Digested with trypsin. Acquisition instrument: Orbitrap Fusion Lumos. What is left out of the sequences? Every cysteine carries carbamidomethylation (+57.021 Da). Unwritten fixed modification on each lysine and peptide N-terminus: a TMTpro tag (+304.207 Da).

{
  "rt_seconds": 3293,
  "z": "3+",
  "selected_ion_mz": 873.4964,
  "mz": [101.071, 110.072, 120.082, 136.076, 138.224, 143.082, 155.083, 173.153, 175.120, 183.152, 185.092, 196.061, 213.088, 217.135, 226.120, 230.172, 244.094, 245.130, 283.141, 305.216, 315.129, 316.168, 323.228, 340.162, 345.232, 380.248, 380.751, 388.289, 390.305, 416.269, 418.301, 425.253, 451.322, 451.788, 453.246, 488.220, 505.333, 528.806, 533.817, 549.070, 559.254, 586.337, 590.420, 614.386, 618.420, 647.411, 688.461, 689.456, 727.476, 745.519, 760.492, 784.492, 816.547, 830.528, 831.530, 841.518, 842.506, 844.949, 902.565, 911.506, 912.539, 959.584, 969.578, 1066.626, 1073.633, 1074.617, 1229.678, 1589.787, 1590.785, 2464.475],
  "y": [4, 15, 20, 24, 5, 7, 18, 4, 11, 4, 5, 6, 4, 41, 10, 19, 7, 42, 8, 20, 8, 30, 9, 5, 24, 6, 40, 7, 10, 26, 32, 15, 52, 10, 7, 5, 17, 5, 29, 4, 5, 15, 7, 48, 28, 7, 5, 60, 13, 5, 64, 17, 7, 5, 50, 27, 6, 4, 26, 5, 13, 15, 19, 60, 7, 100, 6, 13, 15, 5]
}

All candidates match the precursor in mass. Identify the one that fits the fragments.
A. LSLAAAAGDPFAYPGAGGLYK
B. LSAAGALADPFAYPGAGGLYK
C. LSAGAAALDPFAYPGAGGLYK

Pick A, LSLAAAAGDPFAYPGAGGLYK.

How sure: 0.90
Identified fragments:
  120.082 imm F
  136.076 imm Y
  143.082 internal-AA
  155.083 internal-PG
  185.092 internal-DP-28
  213.088 internal-DP
  217.135 internal-PF-28
  226.120 internal-PGA
  244.094 internal-AGD
  245.130 internal-PF
  283.141 internal-PGAG
  305.216 cleaved tag
  315.129 internal-AAGD
  316.168 internal-PFA
  340.162 internal-PGAGG
  390.305 a1
  418.301 b1
  451.322 y1
  453.246 internal-PGAGGL
  505.333 b2
  533.817 y8^2+
  590.420 a3
  614.386 y2
  618.420 b3
  689.456 b4
  727.476 y3
  760.492 b5
  784.492 y4
  831.530 b6
  841.518 y5
  902.565 b7
  959.584 b8
  969.578 y7
  1066.626 y8
  1074.617 b9